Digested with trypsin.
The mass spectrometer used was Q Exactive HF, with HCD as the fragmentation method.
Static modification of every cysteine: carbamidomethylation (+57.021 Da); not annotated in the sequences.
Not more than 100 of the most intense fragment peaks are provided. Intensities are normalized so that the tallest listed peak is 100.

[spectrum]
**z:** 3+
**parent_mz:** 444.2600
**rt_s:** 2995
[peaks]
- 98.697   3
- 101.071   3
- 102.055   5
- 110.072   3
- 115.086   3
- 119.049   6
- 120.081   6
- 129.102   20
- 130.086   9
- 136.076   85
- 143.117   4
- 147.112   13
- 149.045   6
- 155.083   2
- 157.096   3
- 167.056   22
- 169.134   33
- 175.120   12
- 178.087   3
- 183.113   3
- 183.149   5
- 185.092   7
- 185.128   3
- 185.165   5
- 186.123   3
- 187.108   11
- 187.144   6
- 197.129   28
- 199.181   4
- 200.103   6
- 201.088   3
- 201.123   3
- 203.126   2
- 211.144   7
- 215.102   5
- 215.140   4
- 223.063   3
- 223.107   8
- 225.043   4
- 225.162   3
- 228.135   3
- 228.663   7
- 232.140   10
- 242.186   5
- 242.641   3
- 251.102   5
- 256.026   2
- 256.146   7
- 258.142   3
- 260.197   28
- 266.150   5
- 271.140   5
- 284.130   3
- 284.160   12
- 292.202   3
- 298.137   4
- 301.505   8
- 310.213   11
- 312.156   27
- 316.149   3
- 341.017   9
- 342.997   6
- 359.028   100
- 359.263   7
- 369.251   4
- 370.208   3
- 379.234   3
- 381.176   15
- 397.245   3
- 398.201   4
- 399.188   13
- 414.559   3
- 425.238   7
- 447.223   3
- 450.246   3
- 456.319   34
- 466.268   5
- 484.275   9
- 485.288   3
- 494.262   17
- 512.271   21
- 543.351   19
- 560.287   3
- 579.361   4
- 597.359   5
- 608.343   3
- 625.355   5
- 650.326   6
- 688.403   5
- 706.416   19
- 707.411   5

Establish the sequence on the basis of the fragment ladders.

Converting the precursor at m/z 444.2600 (3+) to neutral mass gives 1329.758 Da.

Reading from the C-terminal end, the y series starts at water plus a proton (19.018):
y1 147.112: +128.094 = K
y2 260.197: +113.085 = L/I
y3 359.263: +99.066 = V
y4 456.319: +97.056 = P
y5 543.351: +87.032 = S
y6 706.416: +163.065 = Y
MH+ exceeds the last y ion by 624.35, corresponding to an unassigned stretch

Starting from a proton (1.007), the b series reads from the N-terminus:
b2 211.144: +210.137 = a gap that could be L/I + P
b3 310.213: +99.069 = V
b4 425.238: +115.025 = D
b5 512.271: +87.033 = S
b6 625.355: +113.084 = L/I

Result: (210.137 Da)VDSLYSPVLK, incomplete where a mass is shown. Leu and Ile weigh the same, so both are written L.

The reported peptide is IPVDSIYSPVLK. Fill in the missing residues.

IP accounts for the 210.137 gap (calc. 210.137).
Total: 1329.754 Da calculated, 1329.758 Da from the precursor.

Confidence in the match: 99%
Explained peaks: [(147.112, "y1+"), (260.197, "y2+"), (359.263, "y3+"), (456.319, "y4+"), (228.663, "y4++"), (543.351, "y5+"), (706.416, "y6+"), (211.144, "b2+"), (310.213, "b3+"), (425.238, "b4+"), (512.271, "b5+"), (625.355, "b6+"), (129.102, "y1-H2O+"), (130.086, "y1-NH3+"), (242.186, "y2-H2O+"), (688.403, "y6-H2O+"), (292.202, "b3-H2O+"), (494.262, "b5-H2O+"), (183.149, "a2+"), (397.245, "a4+"), (484.275, "a5+"), (597.359, "a6+"), (266.150, "int. SPV-H2O"), (284.160, "int. SPV"), (298.137, "int. DSI-H2O"), (312.156, "int. PVD"), (316.149, "int. DSI"), (399.188, "int. PVDS"), (447.223, "int. YSPV"), (136.076, "imm Y")]